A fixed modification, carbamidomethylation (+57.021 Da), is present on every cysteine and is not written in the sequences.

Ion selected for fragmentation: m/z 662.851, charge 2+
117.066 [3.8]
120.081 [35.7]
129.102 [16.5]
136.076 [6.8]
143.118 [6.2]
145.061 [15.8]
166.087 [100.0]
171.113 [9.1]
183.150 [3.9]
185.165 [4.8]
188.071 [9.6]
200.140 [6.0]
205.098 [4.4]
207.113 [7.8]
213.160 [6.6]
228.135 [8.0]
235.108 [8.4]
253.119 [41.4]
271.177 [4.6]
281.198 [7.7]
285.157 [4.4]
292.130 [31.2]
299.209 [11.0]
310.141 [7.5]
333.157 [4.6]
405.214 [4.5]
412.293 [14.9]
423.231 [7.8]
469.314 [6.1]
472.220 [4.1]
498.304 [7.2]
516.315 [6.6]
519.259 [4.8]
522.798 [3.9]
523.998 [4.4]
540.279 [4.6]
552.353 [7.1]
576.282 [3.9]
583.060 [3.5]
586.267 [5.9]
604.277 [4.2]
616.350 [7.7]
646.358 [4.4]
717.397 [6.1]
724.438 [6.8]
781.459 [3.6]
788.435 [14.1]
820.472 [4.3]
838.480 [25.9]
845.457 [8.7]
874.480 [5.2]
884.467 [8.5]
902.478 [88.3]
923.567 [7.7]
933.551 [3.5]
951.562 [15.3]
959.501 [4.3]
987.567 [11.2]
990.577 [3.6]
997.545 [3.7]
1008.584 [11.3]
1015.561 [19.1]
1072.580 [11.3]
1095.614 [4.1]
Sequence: KAVLGM[Oxidation]TAGGIGSF (near certain)
Share of listed intensity explained: 81% | Cleavages seen: 12 of 13 | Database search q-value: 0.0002 | From protein: Mitochondrial 2-oxoglutarate/malate carrier protein (misc-1, P90992) | Protein positions: 108-121 | Neutral mass: 1323.687 Da
Fragment annotation:
* 166.087 = y1
* 902.478 = b10
* 253.119 = y2
* 120.081 = imm F
* 292.130 = y3-H2O
* 838.480 = b10-CH4SO
* 1015.561 = b11
* 145.061 = internal GS
* 951.562 = b11-CH4SO
* 412.293 = b4
* 788.435 = b8
* 1072.580 = b12
* 1008.584 = b12-CH4SO
* 987.567 = a11
* 299.209 = b3
* 171.113 = internal AV
* 845.457 = b9
* 884.467 = b10-H2O
* 235.108 = y2-H2O
* 228.135 = internal GGI
* 616.350 = b6
* 281.198 = b3-H2O
* 310.141 = y3
* 552.353 = b6-CH4SO
* 724.438 = b8-CH4SO
* 213.160 = internal VL
* 143.118 = internal AV-CO
* 469.314 = b5
* 717.397 = b7
* 200.140 = b2
* 874.480 = a10
* 519.259 = y6-H2O
* 185.165 = internal VL-CO
* 405.214 = y4-H2O
* 285.157 = internal GGIG
* 1095.614 = b13-CH4SO
* 117.066 = internal GS-CO
* 997.545 = b11-H2O
* 781.459 = b9-CH4SO

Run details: Sampled organism(s): Caenorhabditis elegans. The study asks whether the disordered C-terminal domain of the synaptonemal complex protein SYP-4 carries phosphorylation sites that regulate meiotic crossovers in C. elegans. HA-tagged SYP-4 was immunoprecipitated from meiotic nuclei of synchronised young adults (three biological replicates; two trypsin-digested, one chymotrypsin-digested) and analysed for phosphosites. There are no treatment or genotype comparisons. Conditions of this sample: strain: syp-4::ha(ie29); gfp::cosa-1(meIs8); genotype: HA-tagged SYP-4, GFP-tagged COSA-1; material: meiotic nuclei from germline; time: young adult (48 hours after L1); medium: peptone-enriched nematode growth medium with E. coli OP50; treatment: bait: anti-HA antibody (SYP-4::HA); extract: anti-HA immunoprecipitation, in-gel digestion. enzyme=chymotrypsin.